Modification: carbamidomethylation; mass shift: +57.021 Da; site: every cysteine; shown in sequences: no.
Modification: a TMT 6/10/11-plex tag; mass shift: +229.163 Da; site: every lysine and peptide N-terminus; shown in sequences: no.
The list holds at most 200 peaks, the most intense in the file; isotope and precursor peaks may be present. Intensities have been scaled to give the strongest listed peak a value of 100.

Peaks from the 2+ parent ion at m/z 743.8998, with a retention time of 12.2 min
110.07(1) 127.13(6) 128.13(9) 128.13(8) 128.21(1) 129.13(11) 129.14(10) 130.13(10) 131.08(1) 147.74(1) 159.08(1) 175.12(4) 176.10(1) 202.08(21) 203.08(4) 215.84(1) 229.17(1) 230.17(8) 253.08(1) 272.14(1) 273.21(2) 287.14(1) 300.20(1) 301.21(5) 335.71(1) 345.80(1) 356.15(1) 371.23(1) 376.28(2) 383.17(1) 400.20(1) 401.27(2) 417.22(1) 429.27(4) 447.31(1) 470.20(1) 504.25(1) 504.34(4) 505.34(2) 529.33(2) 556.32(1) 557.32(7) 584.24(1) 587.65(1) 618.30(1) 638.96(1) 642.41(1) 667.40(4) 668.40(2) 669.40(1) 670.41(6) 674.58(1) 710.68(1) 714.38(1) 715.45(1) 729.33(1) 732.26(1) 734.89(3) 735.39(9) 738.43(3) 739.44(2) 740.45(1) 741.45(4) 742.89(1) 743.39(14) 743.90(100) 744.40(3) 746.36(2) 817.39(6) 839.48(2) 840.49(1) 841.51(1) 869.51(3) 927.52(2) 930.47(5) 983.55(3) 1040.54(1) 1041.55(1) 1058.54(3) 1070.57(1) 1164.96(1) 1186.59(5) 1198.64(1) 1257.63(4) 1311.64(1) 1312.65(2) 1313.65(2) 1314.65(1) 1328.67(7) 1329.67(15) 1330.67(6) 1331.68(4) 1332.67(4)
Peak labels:
175.12,y1 +R
417.22,y3 +QN
504.25,y4 +S
618.30,y5 +N
746.36,y6 +Q
817.39,y7 +A
930.47,y8 +I
1058.54,y9 +Q
1186.59,y10 +Q
301.21,b1 +A
429.27,b2 +Q
557.32,b3 +Q
670.41,b4 +I
741.45,b5 +A
869.51,b6 +Q
983.55,b7 +N
1070.57,b8 +S
1198.64,b9 +Q
272.14,y2-17
400.20,y3-17
729.33,y6-17
273.21,a1
401.27,a2
529.33,a3
642.41,a4
841.51,a6
734.89,precursor-18^2+
735.39,precursor-17^2+
743.90,precursor^2+
230.17,intact tag
127.13,reporter ion
128.13,reporter ion
128.13,reporter ion
129.13,reporter ion
129.14,reporter ion
130.13,reporter ion
744.40,precursor^2+ 13C
Proposed peptide: AQQIAQNSQNR - 0.99
Modified residues: only the fixed ones | Chemical formula: C57[13C]4H104N21[15N]O21 | Theoretical neutral mass: 1485.7851 Da | Precursor mass error: -0.0 ppm | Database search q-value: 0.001 | Measured neutral mass: 1485.785 Da

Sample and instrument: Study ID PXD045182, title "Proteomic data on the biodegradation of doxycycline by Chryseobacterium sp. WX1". Sample origin: Chryseobacterium sp. P567. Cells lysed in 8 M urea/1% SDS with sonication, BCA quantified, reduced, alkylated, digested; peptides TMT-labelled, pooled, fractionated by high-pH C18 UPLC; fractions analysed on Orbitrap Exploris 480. Digestion was done with trypsin. Instrument: Orbitrap Exploris 480 (fragmentation by HCD).